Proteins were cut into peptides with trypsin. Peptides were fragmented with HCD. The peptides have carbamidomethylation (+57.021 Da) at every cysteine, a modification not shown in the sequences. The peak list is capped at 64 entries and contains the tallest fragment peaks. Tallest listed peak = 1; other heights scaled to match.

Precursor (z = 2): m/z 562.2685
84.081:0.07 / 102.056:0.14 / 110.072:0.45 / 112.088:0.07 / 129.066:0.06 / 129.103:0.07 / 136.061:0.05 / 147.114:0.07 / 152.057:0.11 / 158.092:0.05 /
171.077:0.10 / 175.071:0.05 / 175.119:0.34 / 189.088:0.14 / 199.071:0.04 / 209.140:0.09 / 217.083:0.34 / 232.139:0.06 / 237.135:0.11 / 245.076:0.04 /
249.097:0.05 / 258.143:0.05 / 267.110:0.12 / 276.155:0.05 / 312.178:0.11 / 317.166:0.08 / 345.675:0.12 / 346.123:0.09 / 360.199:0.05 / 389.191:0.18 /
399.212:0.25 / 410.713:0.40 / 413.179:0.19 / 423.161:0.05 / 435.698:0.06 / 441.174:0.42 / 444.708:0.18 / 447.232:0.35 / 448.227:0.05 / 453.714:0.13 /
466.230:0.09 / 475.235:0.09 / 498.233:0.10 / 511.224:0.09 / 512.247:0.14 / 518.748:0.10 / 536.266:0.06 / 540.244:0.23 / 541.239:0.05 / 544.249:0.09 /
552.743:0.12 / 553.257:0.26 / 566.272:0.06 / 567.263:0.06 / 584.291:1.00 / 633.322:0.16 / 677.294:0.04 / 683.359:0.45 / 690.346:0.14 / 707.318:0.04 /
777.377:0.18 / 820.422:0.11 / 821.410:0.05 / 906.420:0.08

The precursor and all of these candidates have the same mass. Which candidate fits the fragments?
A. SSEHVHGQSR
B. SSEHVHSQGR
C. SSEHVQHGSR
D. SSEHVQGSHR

Which one? B, SSEHVHSQGR. Count of matched b and y ions: 12 for A, 14 for B, 10 for C and 12 for D.

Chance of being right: 90%
Annotation: 175.12 y1 +R, 232.14 y2 +G, 360.20 y3 +Q, 447.23 y4 +S, 584.29 y5 +H, 683.36 y6 +V, 820.42 y7 +H, 410.71 y7++, 475.24 y8++ +E, 518.75 y9++ +S, 175.07 b2 +SS, 441.17 b4 +EH, 540.24 b5 +V, 677.29 b6 +H, 158.09 y1-NH3, 567.26 y5-NH3, 466.23 y8-H2O++, 423.16 b4-H2O, 413.18 a4, 512.25 a5, 553.26 prec-H2O++, 189.09 internal-SE-CO, 199.07 internal-SE-H2O, 209.14 internal-HV-CO, 217.08 internal-SE, 237.14 internal-HV, 249.10 internal-EH-H2O, 267.11 internal-EH, 102.06 imm E, 110.07 imm H, 112.09 imm R-NH3